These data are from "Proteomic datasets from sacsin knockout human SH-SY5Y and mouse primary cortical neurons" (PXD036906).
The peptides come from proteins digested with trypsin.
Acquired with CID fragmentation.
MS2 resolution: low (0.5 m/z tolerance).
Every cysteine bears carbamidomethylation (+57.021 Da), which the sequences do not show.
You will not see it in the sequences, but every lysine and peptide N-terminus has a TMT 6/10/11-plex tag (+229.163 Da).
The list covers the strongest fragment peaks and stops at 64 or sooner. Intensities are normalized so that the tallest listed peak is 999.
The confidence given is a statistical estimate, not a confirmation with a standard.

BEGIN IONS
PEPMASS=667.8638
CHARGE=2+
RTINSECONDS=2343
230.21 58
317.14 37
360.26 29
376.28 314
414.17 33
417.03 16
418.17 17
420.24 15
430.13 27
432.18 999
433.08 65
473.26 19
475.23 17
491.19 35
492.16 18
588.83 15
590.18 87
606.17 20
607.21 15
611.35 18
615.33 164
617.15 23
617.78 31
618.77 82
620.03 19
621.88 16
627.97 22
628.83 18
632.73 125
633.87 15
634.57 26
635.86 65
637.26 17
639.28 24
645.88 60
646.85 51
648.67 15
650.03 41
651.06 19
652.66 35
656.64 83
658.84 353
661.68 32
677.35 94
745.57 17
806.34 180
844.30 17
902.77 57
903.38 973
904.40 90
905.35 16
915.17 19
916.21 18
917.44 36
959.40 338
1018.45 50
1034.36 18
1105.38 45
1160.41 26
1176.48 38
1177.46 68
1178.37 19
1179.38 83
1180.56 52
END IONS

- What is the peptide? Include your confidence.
  - SDPESVDK | 99%

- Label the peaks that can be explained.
  m/z 317.14: b1
m/z 376.28: y1
m/z 414.17: b2-H2O
m/z 432.18: b2
m/z 433.08: b2 M+1
m/z 491.19: y2
m/z 590.18: y3
m/z 658.84: parent-H2O 2+
m/z 677.35: y4
m/z 806.34: y5
m/z 903.38: y6
m/z 904.40: y6 M+1
m/z 959.40: b7
m/z 1018.45: y7

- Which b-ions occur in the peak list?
  b1, b2 and b7.